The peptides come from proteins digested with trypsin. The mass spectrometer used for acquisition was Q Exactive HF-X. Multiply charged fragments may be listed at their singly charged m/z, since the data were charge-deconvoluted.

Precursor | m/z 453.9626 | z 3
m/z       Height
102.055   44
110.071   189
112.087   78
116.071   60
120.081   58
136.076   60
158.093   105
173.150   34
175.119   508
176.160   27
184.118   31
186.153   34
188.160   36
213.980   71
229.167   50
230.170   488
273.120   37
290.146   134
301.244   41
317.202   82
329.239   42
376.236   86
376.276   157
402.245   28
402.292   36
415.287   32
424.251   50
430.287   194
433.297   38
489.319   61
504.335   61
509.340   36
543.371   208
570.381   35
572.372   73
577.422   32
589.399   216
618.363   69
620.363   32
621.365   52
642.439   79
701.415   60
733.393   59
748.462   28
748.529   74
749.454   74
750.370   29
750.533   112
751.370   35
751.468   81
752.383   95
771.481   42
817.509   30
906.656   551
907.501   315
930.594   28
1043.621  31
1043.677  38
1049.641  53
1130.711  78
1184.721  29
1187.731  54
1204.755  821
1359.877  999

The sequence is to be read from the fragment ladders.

The precursor appears at m/z 453.9626 with charge 3+; its neutral mass is 1358.866 Da.

y series, read from the C-terminus, beginning at water plus a proton (19.018):
y1 175.119: +156.101 = R
y3 589.399: +414.280 = a gap that could be G + K(+229.16)
y5 817.509: +228.110 = a gap that could be D + L/I, or E + V, or M + P
y6 930.594: +113.085 = L/I
y7 1043.677: +113.083 = L/I
The gap from the last y ion to the whole peptide (MH+) is 316.20, which corresponds to S with the terminal +229.16

b series, reading in from the N-terminus, initial value a proton (1.007):
b1 317.202: +316.195 = S with the terminal +229.16
b2 430.287: +113.085 = L/I
b3 543.371: +113.084 = L/I
b4 642.439: +99.068 = V
b5 771.481: +129.042 = E
Delta mass, final b ion to full peptide (MH+ minus water): 570.38 = a gap of unknown composition

The steps fix [TMT6plex]-SLLVE[414.280 Da]R, where a mass stands for residues that they leave open. L = Leu or Ile.

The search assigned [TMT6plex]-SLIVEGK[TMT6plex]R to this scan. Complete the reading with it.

414.280 = GK[TMT6plex] (calculated 414.279)
The whole peptide comes to 1358.865 Da, against 1358.866 measured.

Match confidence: 99%
Labelled peaks: {"imm. E": 102.055, "imm. R-17": 112.087, "y1-17": 158.093, "y1": 175.119, "intact tag": 230.170, "b1": 317.202, "a2": 402.292, "b2": 430.287, "b3": 543.371, "y3-17": 572.372, "y3": 589.399, "b4": 642.439, "y4-17": 701.415, "b5": 771.481, "y5": 817.509, "y6": 930.594, "y7": 1043.677, "p": 1359.877}